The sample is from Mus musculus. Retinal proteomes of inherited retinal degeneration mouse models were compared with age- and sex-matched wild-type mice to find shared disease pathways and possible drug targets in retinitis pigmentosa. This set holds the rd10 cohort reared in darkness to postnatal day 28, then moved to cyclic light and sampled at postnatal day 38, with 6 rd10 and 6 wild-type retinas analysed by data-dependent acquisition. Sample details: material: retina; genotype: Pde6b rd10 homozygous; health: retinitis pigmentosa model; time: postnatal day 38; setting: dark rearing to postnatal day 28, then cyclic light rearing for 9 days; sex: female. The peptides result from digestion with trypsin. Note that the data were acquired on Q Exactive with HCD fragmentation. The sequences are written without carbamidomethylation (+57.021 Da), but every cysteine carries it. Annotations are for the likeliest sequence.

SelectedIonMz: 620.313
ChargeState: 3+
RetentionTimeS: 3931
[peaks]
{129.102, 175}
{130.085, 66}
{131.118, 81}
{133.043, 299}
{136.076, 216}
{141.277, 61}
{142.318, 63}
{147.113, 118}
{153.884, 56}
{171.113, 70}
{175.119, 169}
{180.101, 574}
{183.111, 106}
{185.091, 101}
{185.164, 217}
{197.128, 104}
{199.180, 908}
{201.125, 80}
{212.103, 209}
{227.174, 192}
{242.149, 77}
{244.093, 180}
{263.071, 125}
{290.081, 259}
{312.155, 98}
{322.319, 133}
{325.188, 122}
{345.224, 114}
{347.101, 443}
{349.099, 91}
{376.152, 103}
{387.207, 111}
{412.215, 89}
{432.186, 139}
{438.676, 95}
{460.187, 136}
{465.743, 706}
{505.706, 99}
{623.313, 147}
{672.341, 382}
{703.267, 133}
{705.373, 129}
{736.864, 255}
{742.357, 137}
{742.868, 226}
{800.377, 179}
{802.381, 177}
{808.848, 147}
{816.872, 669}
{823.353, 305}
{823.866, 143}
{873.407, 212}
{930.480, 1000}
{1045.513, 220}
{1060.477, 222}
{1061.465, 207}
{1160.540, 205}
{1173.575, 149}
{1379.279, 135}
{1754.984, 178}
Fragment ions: [(147.113, "y1 +K"), (705.373, "y5"), (930.480, "y7 +PQ"), (465.743, "y7++"), (1045.513, "y8 +D"), (1173.575, "y9 +Q"), (672.341, "y11++ +GL"), (736.864, "y12++ +E"), (816.872, "y13++ +C"), (873.407, "y14++ +L"), (227.174, "b2 +LL"), (387.207, "b3 +C"), (129.102, "y1-H2O"), (130.085, "y1-NH3"), (199.180, "a2"), (171.113, "int. GL"), (242.149, "int. LQ"), (244.093, "int. QD"), (290.081, "int. CE"), (347.101, "int. CEG"), (460.187, "int. LCEG"), (133.043, "imm C(cam)")]
Peptide matches:
1) LLCEGLQDPQCRLEK (prob. 99%)
Mods: only the fixed ones; Formula: C77H131N23O26S2; Matched intensity: 54%; Bonds covered: 9 of 14; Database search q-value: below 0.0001; From protein: Ribonuclease inhibitor (Rnh1, Q91VI7); Residues: 127-141; Organism: Mus musculus; Observed mass: 1857.917 Da; Residues the ladder does not order: G5-L6, P9-Q10, C11-E14